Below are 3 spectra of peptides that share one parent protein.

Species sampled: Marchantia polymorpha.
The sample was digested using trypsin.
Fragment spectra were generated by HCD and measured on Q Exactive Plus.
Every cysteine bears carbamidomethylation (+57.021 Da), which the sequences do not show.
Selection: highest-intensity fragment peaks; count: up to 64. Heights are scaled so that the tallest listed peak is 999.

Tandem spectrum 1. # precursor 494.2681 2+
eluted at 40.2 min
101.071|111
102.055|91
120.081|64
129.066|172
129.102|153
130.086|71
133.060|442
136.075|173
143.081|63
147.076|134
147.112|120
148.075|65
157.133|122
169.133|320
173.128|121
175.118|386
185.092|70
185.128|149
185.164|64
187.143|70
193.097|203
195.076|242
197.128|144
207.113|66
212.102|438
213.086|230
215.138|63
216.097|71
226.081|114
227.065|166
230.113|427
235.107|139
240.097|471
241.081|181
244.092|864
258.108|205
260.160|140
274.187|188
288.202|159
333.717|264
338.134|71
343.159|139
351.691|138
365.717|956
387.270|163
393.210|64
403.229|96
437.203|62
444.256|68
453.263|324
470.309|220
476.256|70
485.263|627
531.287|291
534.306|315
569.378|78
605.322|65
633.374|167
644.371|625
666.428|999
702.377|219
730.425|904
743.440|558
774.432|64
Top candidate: QEPVM(+15.99)VLR
Estimated confidence: firm
Other contenders: -
Fragment ions:
m/z 175.118: y1
m/z 288.202: y2
m/z 387.270: y3
m/z 534.306: y4
m/z 633.374: y5
m/z 730.425: y6
m/z 365.717: y6^2
m/z 258.108: b2
m/z 470.309: y4-CH4SO
m/z 569.378: y5-CH4SO
m/z 666.428: y6-CH4SO
m/z 333.717: y6-CH4SO^2
m/z 240.097: b2-H2O
m/z 241.081: b2-NH3
m/z 338.134: b3-NH3
m/z 437.203: b4-NH3
m/z 101.071: a1
m/z 230.113: a2
m/z 485.263: p-H2O^2
m/z 102.055: immonium E

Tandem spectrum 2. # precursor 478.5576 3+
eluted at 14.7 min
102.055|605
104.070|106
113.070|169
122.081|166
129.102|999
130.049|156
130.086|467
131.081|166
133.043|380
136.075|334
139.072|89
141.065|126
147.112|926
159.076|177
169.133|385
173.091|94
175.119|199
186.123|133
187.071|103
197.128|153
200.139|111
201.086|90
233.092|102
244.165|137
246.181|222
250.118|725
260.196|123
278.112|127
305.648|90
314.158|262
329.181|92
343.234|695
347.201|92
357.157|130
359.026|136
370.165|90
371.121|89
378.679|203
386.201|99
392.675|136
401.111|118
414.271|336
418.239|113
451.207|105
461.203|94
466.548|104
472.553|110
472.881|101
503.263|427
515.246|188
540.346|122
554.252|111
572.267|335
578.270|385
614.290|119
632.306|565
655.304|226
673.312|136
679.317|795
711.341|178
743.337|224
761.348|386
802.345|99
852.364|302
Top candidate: KAEGEGTEECPVK
Estimated confidence: firm
Other contenders: -
Fragment ions:
m/z 147.112: y1
m/z 246.181: y2
m/z 343.234: y3
m/z 503.263: y4
m/z 632.306: y5
m/z 761.348: y6
m/z 200.139: b2
m/z 329.181: b3
m/z 386.201: b4
m/z 515.246: b5
m/z 572.267: b6
m/z 673.312: b7
m/z 802.345: b8
m/z 129.102: y1-H2O
m/z 130.086: y1-NH3
m/z 614.290: y5-H2O
m/z 743.337: y6-H2O
m/z 451.207: y8-H2O^2
m/z 554.252: b6-H2O
m/z 655.304: b7-H2O
m/z 392.675: b8-H2O^2
m/z 472.553: p-H2O^3
m/z 472.881: p-NH3^3
m/z 357.157: CPV internal
m/z 102.055: immonium E
m/z 133.043: immonium C(cam)

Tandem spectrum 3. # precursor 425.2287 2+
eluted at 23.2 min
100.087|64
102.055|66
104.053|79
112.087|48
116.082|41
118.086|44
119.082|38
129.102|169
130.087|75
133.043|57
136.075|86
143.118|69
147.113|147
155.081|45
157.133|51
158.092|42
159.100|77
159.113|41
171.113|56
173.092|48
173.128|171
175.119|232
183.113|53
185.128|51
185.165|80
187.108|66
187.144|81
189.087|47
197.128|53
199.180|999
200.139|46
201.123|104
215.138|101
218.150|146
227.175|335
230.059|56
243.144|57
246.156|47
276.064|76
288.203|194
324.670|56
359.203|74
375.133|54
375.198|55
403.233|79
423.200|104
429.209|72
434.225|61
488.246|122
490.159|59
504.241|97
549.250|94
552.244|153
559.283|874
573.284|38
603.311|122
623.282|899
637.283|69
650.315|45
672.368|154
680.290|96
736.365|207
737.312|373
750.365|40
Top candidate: LLAETM(+15.99)R
Estimated confidence: firm
Other contenders: -
Fragment ions:
m/z 175.119: y1
m/z 423.200: y3
m/z 552.244: y4
m/z 623.282: y5
m/z 736.365: y6
m/z 227.175: b2
m/z 158.092: y1-NH3
m/z 359.203: y3-CH4SO
m/z 488.246: y4-CH4SO
m/z 559.283: y5-CH4SO
m/z 672.368: y6-CH4SO
m/z 199.180: a2
m/z 102.055: immonium E
m/z 104.053: immonium M
m/z 112.087: immonium R-NH3
Probably co-isolated: LGMDTDAK [z=2] - y1 147.113, b2 171.113, y2 218.150, y4 434.225, y5 549.250, y6 680.290, y7 737.312

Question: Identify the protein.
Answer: S1 motif domain-containing protein (AXG93_3384s1210, A0A176WEU9).

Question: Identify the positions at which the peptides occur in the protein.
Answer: QEPVMVLR (68-75), KAEGEGTEECPVK (226-238), LLAETMR (297-303).

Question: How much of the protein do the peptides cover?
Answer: The peptides include 28 of the 340 residues of the protein (8%).